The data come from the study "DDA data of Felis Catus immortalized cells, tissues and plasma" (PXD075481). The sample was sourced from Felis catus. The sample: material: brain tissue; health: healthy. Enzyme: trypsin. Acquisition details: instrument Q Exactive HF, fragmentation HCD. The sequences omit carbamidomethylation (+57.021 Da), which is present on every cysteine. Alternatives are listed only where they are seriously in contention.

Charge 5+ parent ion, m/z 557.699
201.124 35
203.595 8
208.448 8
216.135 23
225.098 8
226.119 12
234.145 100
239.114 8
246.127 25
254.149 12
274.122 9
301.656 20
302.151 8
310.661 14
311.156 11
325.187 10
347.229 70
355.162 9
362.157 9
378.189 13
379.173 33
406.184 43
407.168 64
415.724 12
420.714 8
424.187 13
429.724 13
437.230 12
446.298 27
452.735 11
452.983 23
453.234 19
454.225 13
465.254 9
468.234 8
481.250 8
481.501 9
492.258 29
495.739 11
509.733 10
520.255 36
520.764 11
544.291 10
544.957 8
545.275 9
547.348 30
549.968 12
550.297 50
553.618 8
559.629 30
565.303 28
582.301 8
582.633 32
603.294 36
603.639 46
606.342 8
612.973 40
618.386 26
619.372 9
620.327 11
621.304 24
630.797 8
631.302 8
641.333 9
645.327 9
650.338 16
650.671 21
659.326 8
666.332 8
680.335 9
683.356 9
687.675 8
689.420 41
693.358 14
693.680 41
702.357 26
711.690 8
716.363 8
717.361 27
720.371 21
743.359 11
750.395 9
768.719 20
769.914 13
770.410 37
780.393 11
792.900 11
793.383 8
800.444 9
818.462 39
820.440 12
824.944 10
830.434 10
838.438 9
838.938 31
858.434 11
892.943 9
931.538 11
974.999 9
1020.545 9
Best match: QGTHITVVSHSRPVGHCLEAATVLSK (0.99)
Formula: C119H198N38O37S; Monoisotopic mass: 2783.4501 Da; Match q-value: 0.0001; Protein: Pyruvate dehydrogenase E1 component subunit beta (PDHB, A0ABI7YSZ8); Location: 233-258; Measured neutral mass: 2783.459 Da; Order taken from the database: Q1-H4, I5-V7, S9-V14, G15-H16, S25-K26
Fragment assignments:
| m/z | ion |
|---|---|
| 201.124 | int TV |
| 203.595 | b4-H2O++ |
| 216.135 | y2-H2O |
| 225.098 | int SH |
| 234.145 | y2 |
| 239.114 | int TH |
| 246.127 | int CL-CO |
| 254.149 | int PVG |
| 274.122 | int CL |
| 310.661 | b6-H2O++ |
| 311.156 | b6-NH3++ |
| 347.229 | y3 |
| 406.184 | b4-H2O |
| 407.168 | b4-NH3 |
| 424.187 | b4 |
| 446.298 | y4 |
| 468.234 | int SHSR |
| 520.255 | b5-NH3 |
| 547.348 | y5 |
| 565.303 | b16+++ |
| 618.386 | y6 |
| 620.327 | b6-H2O |
| 621.304 | b6-NH3 |
| 650.338 | y18+++ |
| 650.671 | y18+++ M+1 |
| 683.356 | y19+++ |
| 689.420 | y7 |
| 720.371 | b7-NH3 |
| 750.395 | b14++ |
| 769.914 | b15-H2O++ |
| 770.410 | b15-NH3++ |
| 780.393 | b22+++ |
| 800.444 | y8-H2O |
| 818.462 | y8 |
| 838.438 | b16-H2O++ |
| 838.938 | b16-NH3++ |
| 931.538 | y9 |
| 974.999 | y18++ |